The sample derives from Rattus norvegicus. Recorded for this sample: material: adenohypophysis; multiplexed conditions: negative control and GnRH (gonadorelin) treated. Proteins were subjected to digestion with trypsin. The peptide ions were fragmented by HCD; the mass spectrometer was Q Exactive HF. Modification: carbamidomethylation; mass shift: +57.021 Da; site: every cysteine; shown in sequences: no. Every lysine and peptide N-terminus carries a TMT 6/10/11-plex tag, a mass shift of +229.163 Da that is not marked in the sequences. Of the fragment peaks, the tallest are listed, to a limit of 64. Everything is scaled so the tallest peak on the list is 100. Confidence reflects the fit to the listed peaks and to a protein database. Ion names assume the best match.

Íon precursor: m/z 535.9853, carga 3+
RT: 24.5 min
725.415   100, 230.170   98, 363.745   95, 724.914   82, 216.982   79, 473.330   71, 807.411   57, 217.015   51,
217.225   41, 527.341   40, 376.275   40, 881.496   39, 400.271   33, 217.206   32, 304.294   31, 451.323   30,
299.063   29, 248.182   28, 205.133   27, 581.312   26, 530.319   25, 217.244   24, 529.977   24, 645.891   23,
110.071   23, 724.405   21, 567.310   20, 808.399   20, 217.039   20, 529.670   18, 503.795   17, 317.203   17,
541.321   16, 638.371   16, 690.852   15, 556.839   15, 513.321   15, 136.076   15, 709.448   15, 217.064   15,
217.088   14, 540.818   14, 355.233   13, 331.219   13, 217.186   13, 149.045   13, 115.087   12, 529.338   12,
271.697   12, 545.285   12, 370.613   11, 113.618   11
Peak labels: {"y1 +K": 376.275, "y2 +P": 473.330, "y5²⁺ +LGR": 400.271, "y7²⁺ +PE": 513.321, "y8²⁺ +S": 556.839, "y9²⁺ +Y": 638.371, "b1 +T": 331.219, "b3 +YS": 581.312, "b5 +PE": 807.411, "b8²⁺ +LGR": 567.310, "p-H2O³⁺": 529.977, "immonium Y": 136.076, "whole tag": 230.170}
Putative peptide: TYSPELGRPK
Confidence: high, 99%
Mods: only the fixed ones
Calculated mass: 1604.9292 Da
Intensity explained: 28%
Cleavages seen: 6 of 9
Stretches of unproven order: P4-E5, L6-R8